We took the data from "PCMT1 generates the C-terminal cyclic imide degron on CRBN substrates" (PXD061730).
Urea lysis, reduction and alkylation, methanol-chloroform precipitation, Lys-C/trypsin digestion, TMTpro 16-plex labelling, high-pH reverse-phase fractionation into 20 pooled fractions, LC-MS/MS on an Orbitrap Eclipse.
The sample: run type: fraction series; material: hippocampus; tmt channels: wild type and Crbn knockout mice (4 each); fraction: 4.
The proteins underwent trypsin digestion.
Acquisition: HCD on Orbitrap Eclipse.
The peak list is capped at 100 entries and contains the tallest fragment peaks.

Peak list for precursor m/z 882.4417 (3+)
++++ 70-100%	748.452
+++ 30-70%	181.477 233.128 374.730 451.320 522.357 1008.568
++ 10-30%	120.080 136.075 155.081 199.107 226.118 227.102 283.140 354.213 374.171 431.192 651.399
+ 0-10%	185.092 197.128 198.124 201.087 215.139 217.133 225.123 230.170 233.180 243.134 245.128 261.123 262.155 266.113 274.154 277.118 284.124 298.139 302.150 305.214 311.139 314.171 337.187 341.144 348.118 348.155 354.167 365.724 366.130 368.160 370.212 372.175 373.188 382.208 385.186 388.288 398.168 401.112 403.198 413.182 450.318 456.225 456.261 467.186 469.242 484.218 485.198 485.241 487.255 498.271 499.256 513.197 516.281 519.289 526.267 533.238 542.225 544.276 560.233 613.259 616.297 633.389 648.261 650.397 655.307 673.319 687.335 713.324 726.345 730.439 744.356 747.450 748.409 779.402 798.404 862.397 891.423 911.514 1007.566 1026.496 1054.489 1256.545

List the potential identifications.
GPFELEAFYSDPQGVPYPEAK(+304.21)
Confidence: 99%

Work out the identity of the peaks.
120.080 is imm(F); 136.075 is imm(Y); 155.081 is b2; 197.128 is int(VP); 198.124 is int(PQ-CO); 199.107 is int(PE-CO); 201.087 is int(EA); 215.139 is int(EL-CO); 217.133 is int(PF-CO); 225.123 is int(EL-H2O); 226.118 is int(PQ); 227.102 is int(PE); 233.128 is int(PY-CO); 243.134 is int(EL); 245.128 is int(PF); 261.123 is int(PY); 274.154 is a3; 277.118 is int(FE); 283.140 is int(PQG); 298.139 is int(PEA); 302.150 is b3; 305.214 is cleaved tag; 311.139 is int(FY); 314.171 is int(LEA); 341.144 is int(DPQ); 348.118 is int(YSD-H2O); 348.155 is int(EAF); 354.167 is int(ELE-H2O); 365.724 is y4-H2O 2+; 366.130 is int(YSD); 372.175 is int(ELE); 374.171 is int(PFE); 374.730 is y4 2+; 382.208 is int(PQGV); 398.168 is int(FYS); 403.198 is a4; 413.182 is b4-H2O; 431.192 is b4; 451.320 is y1; 456.261 is y5 2+; 487.255 is int(PFEL); 513.197 is int(FYSD); 516.281 is a5; 522.357 is y2; 526.267 is b5-H2O; 544.276 is b5; 616.297 is int(PFELE); 633.389 is y3-H2O; 651.399 is y3; 655.307 is b6-H2O; 673.319 is b6; 687.335 is int(PFELEA); 726.345 is b7-H2O; 730.439 is y4-H2O; 744.356 is b7; 748.452 is y4; 891.423 is b8; 911.514 is y5; 1008.568 is y6; 1026.496 is a9; 1054.489 is b9; 1256.545 is b11

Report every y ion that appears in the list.
y1, y2, y3, y4, y5 and y6.

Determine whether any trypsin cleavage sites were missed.
Zero.